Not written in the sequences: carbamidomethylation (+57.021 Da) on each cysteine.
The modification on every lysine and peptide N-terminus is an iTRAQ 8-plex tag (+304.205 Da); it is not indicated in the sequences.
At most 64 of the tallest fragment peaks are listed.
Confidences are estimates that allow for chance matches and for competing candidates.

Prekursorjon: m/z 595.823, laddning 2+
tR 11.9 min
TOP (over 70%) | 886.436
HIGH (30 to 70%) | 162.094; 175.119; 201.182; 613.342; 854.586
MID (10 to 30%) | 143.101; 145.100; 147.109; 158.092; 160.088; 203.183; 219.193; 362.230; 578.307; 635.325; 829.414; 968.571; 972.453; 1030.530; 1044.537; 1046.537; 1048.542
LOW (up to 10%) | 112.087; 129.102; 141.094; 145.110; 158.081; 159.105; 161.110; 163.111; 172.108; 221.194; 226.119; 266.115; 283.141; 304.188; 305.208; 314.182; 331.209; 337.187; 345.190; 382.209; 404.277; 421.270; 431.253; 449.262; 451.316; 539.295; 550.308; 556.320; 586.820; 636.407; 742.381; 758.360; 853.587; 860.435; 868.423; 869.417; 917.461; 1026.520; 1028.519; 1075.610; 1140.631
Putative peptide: GSEGPQGVR [confident, 99%]
Elemental formula: C42[13C]7H83N16[15N]O17
Monoisotopic mass: 1189.6358 Da
Matched intensity: 32%
Bonds covered: 7 of 8
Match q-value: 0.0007
Protein's organism: Homo sapiens
Precursor neutral mass: 1189.631 Da
Stretches of unproven order: P5-Q6
Annotation: 112.087 = R-17 immonium, 158.092 = y1-17, 175.119 = y1, 283.141 = int GPQ, 314.182 = y3-17, 331.209 = y3, 362.230 = b1, 382.209 = int PQGV, 421.270 = a2, 431.253 = b2-18, 449.262 = b2, 539.295 = y5-17, 550.308 = a3, 556.320 = y5, 578.307 = b3, 586.820 = prec-18(2+), 613.342 = y6, 635.325 = b4, 742.381 = y7, 829.414 = y8, 860.435 = b6, 917.461 = b7

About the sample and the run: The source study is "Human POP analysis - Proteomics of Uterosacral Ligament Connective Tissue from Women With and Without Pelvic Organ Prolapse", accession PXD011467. Sample origin: Homo sapiens. Sample details: material: uterosacral ligament connective tissue. Proteins were cut into peptides with trypsin. Tandem mass spectra were obtained on Q Exactive.